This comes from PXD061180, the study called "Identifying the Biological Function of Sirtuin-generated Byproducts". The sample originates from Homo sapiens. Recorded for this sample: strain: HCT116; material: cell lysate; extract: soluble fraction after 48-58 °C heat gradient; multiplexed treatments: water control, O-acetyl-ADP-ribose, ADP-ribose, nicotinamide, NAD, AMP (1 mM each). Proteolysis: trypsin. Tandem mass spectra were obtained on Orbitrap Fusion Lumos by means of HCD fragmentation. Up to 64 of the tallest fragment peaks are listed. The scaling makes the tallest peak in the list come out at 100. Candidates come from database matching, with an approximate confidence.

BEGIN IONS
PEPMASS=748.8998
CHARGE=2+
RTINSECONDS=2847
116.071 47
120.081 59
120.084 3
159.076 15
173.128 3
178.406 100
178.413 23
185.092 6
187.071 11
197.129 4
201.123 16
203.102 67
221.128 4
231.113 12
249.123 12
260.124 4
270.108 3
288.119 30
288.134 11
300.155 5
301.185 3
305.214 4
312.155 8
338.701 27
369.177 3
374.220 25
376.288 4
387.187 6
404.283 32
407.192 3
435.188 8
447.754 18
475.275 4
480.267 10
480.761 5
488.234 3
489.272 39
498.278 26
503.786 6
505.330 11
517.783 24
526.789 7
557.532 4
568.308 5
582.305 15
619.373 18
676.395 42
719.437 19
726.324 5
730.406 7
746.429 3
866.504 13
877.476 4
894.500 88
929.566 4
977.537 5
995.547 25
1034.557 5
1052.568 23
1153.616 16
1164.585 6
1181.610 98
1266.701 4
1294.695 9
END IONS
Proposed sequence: (tmtpro)-VTNGAFTGEISP [high]
Mods: a TMTpro tag on the N-terminus
Calculated monoisotopic mass: 1495.7843 Da
Precursor mass error: +0.5 ppm
Intensity explained: 64%
Bond coverage: 10 of 11
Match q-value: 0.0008
Source protein: Triosephosphate isomerase (TPI1, P60174)
Protein positions: 70-81
Taxon: Homo sapiens
Specificity: one end was not made by the enzyme
Explained peaks:
- 116.07: y1
- 203.10: y2
- 404.28: b1
- 505.33: b2
- 619.37: b3
- 676.40: b4
- 894.50: b6
- 995.55: b7
- 1052.57: b8
- 1181.61: b9
- 1294.70: b10
- 185.09: y2-H2O
- 730.41: b5-NH3
- 877.48: b6-NH3
- 977.54: b7-H2O
- 1034.56: b8-H2O
- 1164.59: b9-NH3
- 376.29: a1
- 866.50: a6
- 1153.62: a9
- 1266.70: a10
- 159.08: internal TG
- 173.13: internal IS-CO
- 187.07: internal GE
- 201.12: internal IS
- 221.13: internal FT-CO
- 231.11: internal FT-H2O
- 249.12: internal FT
- 270.11: internal TGE-H2O
- 288.12: internal TGE
- 300.16: internal GEI
- 387.19: internal GEIS
- 435.19: internal FTGE
- 120.08: imm(F)
- 305.21: intact tag